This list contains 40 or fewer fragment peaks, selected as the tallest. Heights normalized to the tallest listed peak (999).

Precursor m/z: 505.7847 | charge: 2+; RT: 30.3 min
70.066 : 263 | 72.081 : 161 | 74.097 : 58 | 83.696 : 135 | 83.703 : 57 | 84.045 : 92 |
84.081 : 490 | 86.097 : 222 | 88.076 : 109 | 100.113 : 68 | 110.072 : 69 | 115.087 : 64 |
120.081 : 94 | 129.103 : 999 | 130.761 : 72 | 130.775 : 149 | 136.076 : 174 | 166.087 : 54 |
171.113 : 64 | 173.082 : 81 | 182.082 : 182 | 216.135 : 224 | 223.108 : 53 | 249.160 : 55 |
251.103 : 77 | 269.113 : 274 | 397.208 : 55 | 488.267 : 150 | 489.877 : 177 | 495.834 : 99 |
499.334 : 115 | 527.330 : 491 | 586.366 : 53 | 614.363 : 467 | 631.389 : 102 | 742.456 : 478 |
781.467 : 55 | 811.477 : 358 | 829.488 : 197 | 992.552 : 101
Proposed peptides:
  RASLVSKSY (99%)
Chemical formula: C44H75N13O14
Mass error: -0.8 ppm
Explained intensity: 56%
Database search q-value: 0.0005
Protein match: Thymocyte selection-associated high mobility group box protein TOX (TOX, O94900)
Position in protein: 329-337
Organism: Homo sapiens
Matched peaks:
70.066 : 263 none | 72.081 : 161 imm V | 74.097 : 58 none | 83.696 : 135 none | 83.703 : 57 none | 84.045 : 92 none |
84.081 : 490 imm K-NH3 | 86.097 : 222 imm L/I | 88.076 : 109 none | 100.113 : 68 none | 110.072 : 69 none | 115.087 : 64 none |
120.081 : 94 none | 129.103 : 999 none | 130.761 : 72 none | 130.775 : 149 none | 136.076 : 174 imm Y | 166.087 : 54 none |
171.113 : 64 none | 173.082 : 81 none | 182.082 : 182 y1 | 216.135 : 224 internal SK | 223.108 : 53 none | 249.160 : 55 none |
251.103 : 77 y2-H2O | 269.113 : 274 y2 | 397.208 : 55 y3 | 488.267 : 150 none | 489.877 : 177 none | 495.834 : 99 none |
499.334 : 115 a5 | 527.330 : 491 b5 | 586.366 : 53 a6 | 614.363 : 467 b6 | 631.389 : 102 none | 742.456 : 478 b7 |
781.467 : 55 none | 811.477 : 358 b8-H2O | 829.488 : 197 b8 | 992.552 : 101 none

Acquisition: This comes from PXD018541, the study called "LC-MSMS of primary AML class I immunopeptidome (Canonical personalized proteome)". The sample analysed here came from Homo sapiens. The sample: material: leukemic blasts; clinical group: acute myeloid leukemia; extract: MHC class I peptides. The workflow contained no protease digestion step. Mass spectrometer used: Q Exactive HF.